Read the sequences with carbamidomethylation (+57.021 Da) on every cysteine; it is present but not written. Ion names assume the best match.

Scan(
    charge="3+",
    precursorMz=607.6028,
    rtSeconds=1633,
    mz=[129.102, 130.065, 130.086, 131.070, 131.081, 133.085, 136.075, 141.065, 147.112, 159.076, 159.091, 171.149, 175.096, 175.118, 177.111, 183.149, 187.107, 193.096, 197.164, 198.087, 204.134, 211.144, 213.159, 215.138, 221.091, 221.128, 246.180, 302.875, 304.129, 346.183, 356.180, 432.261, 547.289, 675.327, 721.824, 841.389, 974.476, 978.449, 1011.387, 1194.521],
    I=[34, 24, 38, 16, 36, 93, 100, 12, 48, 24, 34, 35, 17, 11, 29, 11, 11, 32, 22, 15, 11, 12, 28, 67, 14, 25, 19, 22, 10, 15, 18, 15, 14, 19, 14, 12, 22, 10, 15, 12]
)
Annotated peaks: 147.112 is y1 +K, 246.180 is y2 +V, 432.261 is y3 +W, 978.449 is y7, 1194.521 is y9 +TD, 721.824 is y11²⁺ +TF, 159.076 is b2 +AS, 129.102 is y1-H2O, 130.086 is y1-NH3, 141.065 is b2-H2O, 198.087 is b3-H2O, 131.081 is a2, 136.075 is imm Y, 159.091 is imm W
Suggested sequence: ASGYTFTDYN(deam)MHWVK
Assignment confidence: fairly confident, 90%
Runners-up: none
Elemental formula: C84H113N19O25S | Error: -0.5 ppm | Bond coverage: 7 of 14 | Precursor neutral mass: 1819.787 Da | Order not shown by the fragments: A1-S2, G3-Y4, T5-F6, T7-D8, Y9-H12

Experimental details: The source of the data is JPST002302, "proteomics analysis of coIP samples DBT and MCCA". Species: Mus musculus. The sample: genotype: wild type; treatment: IgG control pull-down. Peptides were produced with trypsin as the protease. Mass spectrometer Q Exactive, fragmentation HCD.